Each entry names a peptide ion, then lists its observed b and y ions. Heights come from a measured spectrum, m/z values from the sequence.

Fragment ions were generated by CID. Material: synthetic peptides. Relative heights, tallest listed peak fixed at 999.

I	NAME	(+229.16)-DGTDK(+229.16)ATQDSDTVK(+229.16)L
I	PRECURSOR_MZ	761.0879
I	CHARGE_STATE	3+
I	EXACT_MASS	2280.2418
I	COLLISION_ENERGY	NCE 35
Peak m/z | INTENSITY | assignment
---: | ---: | ---:
345.197 | 330 | b1
488.279 | 30 | b5^2
489.360 | 80 | y2
523.798 | 30 | b6^2
574.322 | 60 | b7^2
588.428 | 30 | y3
618.293 | 180 | b4
638.351 | 70 | b8^2
689.476 | 190 | y4
695.864 | 599 | b9^2
739.380 | 150 | b10^2
796.894 | 230 | b11^2
804.503 | 20 | y5
832.485 | 440 | y11^2
847.418 | 30 | b12^2
889.999 | 40 | y12^2
891.535 | 260 | y6
896.952 | 40 | b13^2
940.522 | 20 | y13^2
969.033 | 999 | y14^2
975.551 | 30 | b5
1006.562 | 40 | y7
1046.588 | 70 | b6
1134.620 | 20 | y8
1235.668 | 30 | y9
1306.705 | 10 | y10

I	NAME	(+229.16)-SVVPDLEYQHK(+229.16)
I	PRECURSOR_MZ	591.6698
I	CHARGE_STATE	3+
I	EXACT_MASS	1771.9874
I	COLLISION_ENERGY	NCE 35
Peak m/z | INTENSITY | assignment
---: | ---: | ---:
188.642 | 10 | y1^2
257.171 | 260 | y2^2
317.202 | 40 | b1
321.200 | 30 | y3^2
376.276 | 719 | y1
402.732 | 400 | y4^2
416.271 | 80 | b2
467.253 | 70 | y5^2
513.335 | 959 | y2
515.339 | 689 | b3
523.795 | 989 | y6^2
581.309 | 50 | y7^2
612.392 | 10 | b4
629.835 | 60 | y8^2
641.393 | 200 | y3
699.367 | 50 | b10^2
727.419 | 999 | b5
728.904 | 310 | y10^2
804.457 | 140 | y4
840.503 | 200 | b6
933.499 | 20 | y5
969.545 | 519 | b7
1132.609 | 90 | b8
1260.667 | 120 | b9

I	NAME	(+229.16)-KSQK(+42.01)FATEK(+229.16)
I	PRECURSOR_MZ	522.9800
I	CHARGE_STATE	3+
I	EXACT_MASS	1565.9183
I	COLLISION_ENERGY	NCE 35
Peak m/z | INTENSITY | assignment
---: | ---: | ---:
287.182 | 10 | b3^2
303.687 | 50 | y3^2
339.205 | 30 | y4^2
358.265 | 40 | b1
372.234 | 440 | b4^2
376.276 | 989 | y1
412.739 | 180 | y5^2
445.297 | 509 | b2
481.287 | 999 | b6^2
497.792 | 200 | y6^2
505.318 | 889 | y2
531.811 | 140 | b7^2
561.821 | 30 | y7^2
573.356 | 120 | b3
596.332 | 809 | b8^2
605.337 | 110 | y8^2
606.366 | 549 | y3
677.403 | 330 | y4
743.461 | 110 | b4
824.472 | 130 | y5
890.530 | 80 | b5
961.567 | 10 | b6

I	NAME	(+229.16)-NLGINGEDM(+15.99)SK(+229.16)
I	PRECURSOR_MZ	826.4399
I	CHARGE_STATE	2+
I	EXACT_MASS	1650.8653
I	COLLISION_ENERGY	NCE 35
Peak m/z | INTENSITY | assignment
---: | ---: | ---:
344.213 | 333 | b1
457.297 | 166 | b2
514.319 | 333 | b3
610.343 | 500 | y3
627.403 | 333 | b4
741.446 | 333 | b5
927.510 | 333 | b7
1025.477 | 333 | y7
1042.537 | 999 | b8
1195.583 | 166 | y9

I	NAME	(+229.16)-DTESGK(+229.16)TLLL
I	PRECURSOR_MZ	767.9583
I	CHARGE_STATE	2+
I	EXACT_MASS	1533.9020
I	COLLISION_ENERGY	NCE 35
Peak m/z | INTENSITY | assignment
---: | ---: | ---:
345.197 | 80 | b1
446.245 | 30 | b2
538.803 | 80 | b6^2
575.287 | 160 | b3
589.327 | 160 | b7^2
595.863 | 20 | y9^2
645.869 | 789 | b8^2
662.319 | 30 | b4
702.411 | 999 | b9^2
719.341 | 20 | b5
816.576 | 20 | y5
873.597 | 40 | y6
960.629 | 110 | y7
1076.599 | 10 | b6
1089.672 | 40 | y8
1190.719 | 80 | y9

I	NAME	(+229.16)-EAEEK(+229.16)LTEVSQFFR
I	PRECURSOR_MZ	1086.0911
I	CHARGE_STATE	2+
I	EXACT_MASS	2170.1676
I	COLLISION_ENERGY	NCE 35
Peak m/z | INTENSITY | assignment
---: | ---: | ---:
322.187 | 20 | y2
359.213 | 80 | b1
430.250 | 70 | b2
469.256 | 60 | y3
559.292 | 200 | b3
597.314 | 40 | y4
630.366 | 30 | b7^2
684.346 | 200 | y5
688.335 | 190 | b4
694.887 | 230 | b8^2
742.427 | 370 | y10^2
744.422 | 170 | b9^2
783.415 | 500 | y6
787.938 | 80 | b10^2
806.948 | 440 | y11^2
851.967 | 370 | b11^2
871.470 | 60 | y12^2
906.988 | 999 | y13^2
912.457 | 190 | y7
925.501 | 270 | b12^2
999.035 | 270 | b13^2
1013.505 | 340 | y8
1045.593 | 350 | b5
1126.589 | 240 | y9
1158.677 | 210 | b6
1259.725 | 100 | b7
1388.767 | 390 | b8
1483.847 | 200 | y10
1487.836 | 170 | b9
1574.868 | 40 | b10
1612.890 | 110 | y11
1702.926 | 40 | b11
1741.932 | 50 | y12
1812.969 | 90 | y13
1849.995 | 50 | b12
1997.063 | 160 | b13

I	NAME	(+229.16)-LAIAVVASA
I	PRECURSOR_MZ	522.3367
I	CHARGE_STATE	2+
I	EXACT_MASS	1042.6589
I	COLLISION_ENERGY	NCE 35
Peak m/z | INTENSITY | assignment
---: | ---: | ---:
177.087 | 272 | y2
248.124 | 363 | y3
343.254 | 182 | b1
347.193 | 363 | y4
414.291 | 272 | b2
446.261 | 182 | y5
517.298 | 182 | y6
598.413 | 91 | b4
697.481 | 818 | b5
796.549 | 999 | b6
867.586 | 908 | b7

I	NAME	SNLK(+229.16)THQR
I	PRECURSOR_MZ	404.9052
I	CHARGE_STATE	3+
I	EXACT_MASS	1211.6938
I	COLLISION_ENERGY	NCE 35
Peak m/z | INTENSITY | assignment
---: | ---: | ---:
175.119 | 91 | y1
202.082 | 340 | b2
220.622 | 91 | y3^2
271.146 | 114 | y4^2
303.178 | 295 | y2
315.166 | 159 | b3
336.716 | 159 | b4^2
387.240 | 795 | b5^2
440.236 | 386 | y3
449.775 | 999 | y5^2
455.769 | 159 | b6^2
506.317 | 726 | y6^2
519.798 | 204 | b7^2
541.284 | 568 | y4
563.338 | 45 | y7^2
672.424 | 45 | b4
773.472 | 23 | b5

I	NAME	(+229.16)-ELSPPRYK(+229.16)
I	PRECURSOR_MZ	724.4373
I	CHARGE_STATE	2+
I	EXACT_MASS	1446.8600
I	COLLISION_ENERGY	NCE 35
Peak m/z | INTENSITY | assignment
---: | ---: | ---:
359.213 | 609 | b1
376.276 | 160 | y1
396.750 | 10 | y4^2
445.276 | 240 | y5^2
455.271 | 120 | b6^2
472.297 | 509 | b2
488.793 | 90 | y6^2
536.803 | 110 | b7^2
539.339 | 260 | y2
545.335 | 519 | y7^2
559.329 | 809 | b3
656.382 | 40 | b4
695.440 | 240 | y3
792.493 | 90 | y4
889.546 | 999 | y5
909.536 | 110 | b6
976.578 | 599 | y6
1072.599 | 140 | b7
1089.662 | 509 | y7

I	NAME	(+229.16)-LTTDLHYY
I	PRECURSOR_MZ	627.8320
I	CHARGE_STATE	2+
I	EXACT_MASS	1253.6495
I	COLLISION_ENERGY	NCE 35
Peak m/z | INTENSITY | assignment
---: | ---: | ---:
343.254 | 10 | b1
345.145 | 80 | y2
455.763 | 999 | b6^2
482.203 | 50 | y3
537.295 | 639 | b7^2
595.287 | 250 | y4
660.377 | 509 | b4
773.461 | 460 | b5
910.520 | 180 | b6
912.410 | 10 | y7